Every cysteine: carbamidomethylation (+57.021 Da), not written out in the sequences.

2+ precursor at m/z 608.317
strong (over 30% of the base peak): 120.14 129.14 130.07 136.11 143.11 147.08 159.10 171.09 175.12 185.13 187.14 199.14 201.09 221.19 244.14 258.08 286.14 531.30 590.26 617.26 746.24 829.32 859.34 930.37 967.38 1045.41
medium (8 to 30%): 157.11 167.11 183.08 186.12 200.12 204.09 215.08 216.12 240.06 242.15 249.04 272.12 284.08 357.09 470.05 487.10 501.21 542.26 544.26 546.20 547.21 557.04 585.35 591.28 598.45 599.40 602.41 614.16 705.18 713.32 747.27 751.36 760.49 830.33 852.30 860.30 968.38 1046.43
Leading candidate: VADALEANLGDK [0.99]
Molecular formula: C51H86N14O20; Share of listed intensity explained: 31%; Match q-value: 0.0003; Taxon: Exaiptasia diaphana; Observed mass: 1214.619 Da; Stretches of unproven order: V1-A2, N8-D11
Peaks accounted for: y1 = 147.08, y5 = 546.20, y6 = 617.26, y7 = 746.24, y8 = 859.34, y9 = 930.37, y10 = 1045.41, b2 = 171.09, b3 = 286.14, b4 = 357.09, b5 = 470.05, a2 = 143.11, a3 = 258.08, p-H2O(2+) = 599.40, y7 13C = 747.27, y8 13C = 860.30, y10 13C = 1046.43

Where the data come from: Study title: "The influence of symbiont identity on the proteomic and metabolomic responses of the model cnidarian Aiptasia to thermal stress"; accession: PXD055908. Source species: Exaiptasia diaphana. Sample details: material: host tissue fraction (symbionts removed). Proteolytic enzyme: trypsin. The peptide ions were fragmented by HCD; the mass spectrometer was Orbitrap Fusion Lumos. Fragment masses are of low resolution, good to about 0.5 m/z.